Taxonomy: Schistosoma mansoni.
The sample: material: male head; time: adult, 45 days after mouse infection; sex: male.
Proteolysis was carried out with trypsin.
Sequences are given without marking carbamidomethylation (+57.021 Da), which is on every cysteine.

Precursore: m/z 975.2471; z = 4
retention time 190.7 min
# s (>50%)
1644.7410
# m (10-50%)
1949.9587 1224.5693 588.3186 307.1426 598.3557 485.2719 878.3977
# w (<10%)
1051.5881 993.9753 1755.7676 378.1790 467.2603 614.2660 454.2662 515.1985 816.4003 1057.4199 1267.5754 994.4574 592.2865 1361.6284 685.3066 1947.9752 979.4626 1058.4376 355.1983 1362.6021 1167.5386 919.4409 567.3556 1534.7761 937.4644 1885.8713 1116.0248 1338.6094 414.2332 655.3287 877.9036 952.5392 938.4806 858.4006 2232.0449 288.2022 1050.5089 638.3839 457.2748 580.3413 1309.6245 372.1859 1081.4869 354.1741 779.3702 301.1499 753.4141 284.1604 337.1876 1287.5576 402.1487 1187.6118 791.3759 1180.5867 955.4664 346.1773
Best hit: ALSGGVLPVSAVLADDSVM[Oxidation]LTIQPGEHGSTYGGNPLACK
Chance of being right: 90%
Molecular formula: C168H273N45O57S2; Error: +7.8 ppm; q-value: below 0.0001; Measured neutral mass: 3896.959 Da; Order not shown by the fragments: A1-V6, P8-A11, V12-M19, I22-Q23, P24-E26, S29-T30, G32-N34, P35-L36, C38-K39
Assigned peaks: [(284.16, "internal-PVS"), (301.15, "internal-SGGV"), (307.14, "y2"), (355.20, "internal-PVSA"), (378.18, "y3"), (454.27, "internal-PVSAV"), (457.27, "a6"), (467.26, "b6-H2O"), (485.27, "b6"), (580.34, "b7-H2O"), (588.32, "y5"), (598.36, "b7"), (816.40, "y8"), (877.90, "y17-H2O 2+"), (878.40, "y17-NH3 2+"), (952.54, "b11"), (979.46, "y9"), (993.98, "y19 2+"), (1050.51, "y20 2+"), (1167.54, "y11"), (1224.57, "y12"), (1361.63, "y13"), (1644.74, "y16"), (1755.77, "y17-NH3"), (1885.87, "y18")]